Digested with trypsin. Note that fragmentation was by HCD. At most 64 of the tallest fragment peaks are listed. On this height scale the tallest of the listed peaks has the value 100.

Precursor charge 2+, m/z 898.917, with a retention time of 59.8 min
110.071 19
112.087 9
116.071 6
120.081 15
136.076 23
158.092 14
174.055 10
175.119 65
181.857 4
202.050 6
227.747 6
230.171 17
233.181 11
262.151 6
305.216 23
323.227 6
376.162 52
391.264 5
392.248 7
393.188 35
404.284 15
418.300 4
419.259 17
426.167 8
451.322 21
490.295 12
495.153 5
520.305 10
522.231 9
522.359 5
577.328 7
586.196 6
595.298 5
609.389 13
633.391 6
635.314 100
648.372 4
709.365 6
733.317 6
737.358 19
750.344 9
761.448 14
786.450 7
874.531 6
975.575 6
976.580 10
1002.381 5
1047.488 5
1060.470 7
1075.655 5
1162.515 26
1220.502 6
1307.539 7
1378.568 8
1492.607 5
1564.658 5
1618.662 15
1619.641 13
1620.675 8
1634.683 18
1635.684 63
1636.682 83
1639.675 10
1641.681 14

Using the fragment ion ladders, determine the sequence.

The precursor ion (m/z 898.917, charge 2+) has a neutral mass of 1795.819 Da.

Starting from water plus a proton (19.018), the y series reads from the C-terminus:
y1 175.119: +156.101 = R
y? 393.188: +218.069 = a gap that may be A + M(+15.99), or M + S (this step gives no order)
y? 522.231: +129.043 = E
y? 635.314: +113.083 = L/I
y? 750.344: +115.030 = D
y? 1060.470: +310.126 = a gap that may be F + Y (this step gives no order)
y? 1220.502: +160.032 = C(+57.02)
y? 1307.539: +87.037 = S
y? 1378.568: +71.029 = A
Last y -> MH+ (whole peptide): 418.26 = N with the terminal +304.21

Starting from a proton (1.007), the b series reads from the N-terminus:
b1 419.259: +418.252 = N with the terminal +304.21
b2 490.295: +71.036 = A
b3 577.328: +87.033 = S
b4 737.358: +160.030 = C(+57.02)
b6 1047.488: +310.130 = a gap that may be F + Y (this step gives no order)
b7 1162.515: +115.027 = D

What the steps support is [TMTpro]-NASC[Carbamidomethyl][gap 310.130]DLE[gap 218.069]R; they leave the rest open. Any L could be I.

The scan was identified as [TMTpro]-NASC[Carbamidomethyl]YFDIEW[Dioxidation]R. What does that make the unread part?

310.130 = YF (calculated 310.132)
218.069 = W[Dioxidation] (calculated 218.069)
The peptide's calculated mass is 1795.816 Da.

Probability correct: 90%
Identified fragments: immonium R-NH3 112.087, immonium F 120.081, immonium Y 136.076, y1-NH3 158.092, y1 175.119, tag ion 305.216, y2-NH3 376.162, a1 391.264, y2 393.188, b1 419.259, internal YFD 426.167, b2 490.295, y3 522.231, b3 577.328, internal C[Carbamidomethyl]YFD 586.196, y4 635.314, a4 709.365, y5-NH3 733.317, b4 737.358, y5 750.344, b6 1047.488, y7 1060.470, b7 1162.515, y8 1220.502, y9 1307.539, y10 1378.568